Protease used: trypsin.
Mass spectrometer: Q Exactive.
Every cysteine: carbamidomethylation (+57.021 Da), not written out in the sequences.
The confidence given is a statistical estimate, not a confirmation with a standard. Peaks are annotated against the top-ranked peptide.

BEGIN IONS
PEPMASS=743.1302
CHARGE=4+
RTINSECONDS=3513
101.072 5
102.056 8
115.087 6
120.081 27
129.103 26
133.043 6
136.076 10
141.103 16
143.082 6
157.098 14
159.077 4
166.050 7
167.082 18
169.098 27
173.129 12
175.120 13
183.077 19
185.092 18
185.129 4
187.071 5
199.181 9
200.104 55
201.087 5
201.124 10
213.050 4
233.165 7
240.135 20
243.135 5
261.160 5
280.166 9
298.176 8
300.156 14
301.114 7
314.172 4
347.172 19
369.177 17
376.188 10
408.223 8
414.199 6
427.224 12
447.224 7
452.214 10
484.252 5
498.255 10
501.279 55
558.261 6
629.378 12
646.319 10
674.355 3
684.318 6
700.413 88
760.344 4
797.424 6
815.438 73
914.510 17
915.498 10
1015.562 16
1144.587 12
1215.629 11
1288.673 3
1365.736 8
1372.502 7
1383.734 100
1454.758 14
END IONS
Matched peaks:
- 101.072: immonium Q
- 102.056: immonium E
- 115.087: internal-AA-CO
- 120.081: immonium F
- 141.103: internal-AP-CO
- 143.082: internal-AA
- 157.098: internal-PS-CO
- 159.077: internal-SA
- 167.082: internal-PS-H2O
- 169.098: internal-AP
- 173.129: internal-SL-CO
- 175.120: y1
- 183.077: b2-NH3
- 185.092: internal-PS
- 185.129: internal-AL
- 187.071: internal-DA
- 200.104: b2
- 201.087: internal-EA
- 201.124: internal-SL
- 233.165: internal-FL-CO
- 240.135: internal-APA
- 243.135: internal-LE
- 261.160: internal-FL
- 280.166: internal-PSL-H2O
- 298.176: internal-PSL
- 300.156: internal-LDA
- 314.172: internal-LEA
- 347.172: b3
- 369.177: internal-EAPA
- 376.188: internal-FLD
- 408.223: y8++
- 414.199: internal-DALN
- 447.224: internal-FLDA
- 484.252: y5-NH3
- 498.255: internal-PSLEA
- 501.279: y5
- 558.261: b5-NH3
- 629.378: y6
- 646.319: b6
- 700.413: y7
- 797.424: y8-H2O
- 815.438: y8
- 914.510: y9
- 1015.562: y10
- 1144.587: y11
- 1215.629: y12
- 1383.734: y14
- 1454.758: y15
Match: AQFLDALNDTPSLEAPAAETVN[Deamidated]AKPSAAR
Match probability: 99%
Also possible: n/a
Chemical formula: C128H205N35O46
Calculated mass: 2968.4778 Da
Error: +4.7 ppm
Explained intensity: 86%
Backbone bonds with an ion: 14 of 28
Source protein: Cytoplasmic filament protein A (HMPREF9195_01618, A0AA87TEN0)
Measured neutral mass: 2968.492 Da
Order taken from the database: A1-Q2, L4-A6, L7-E14, P16-A17, P25-A28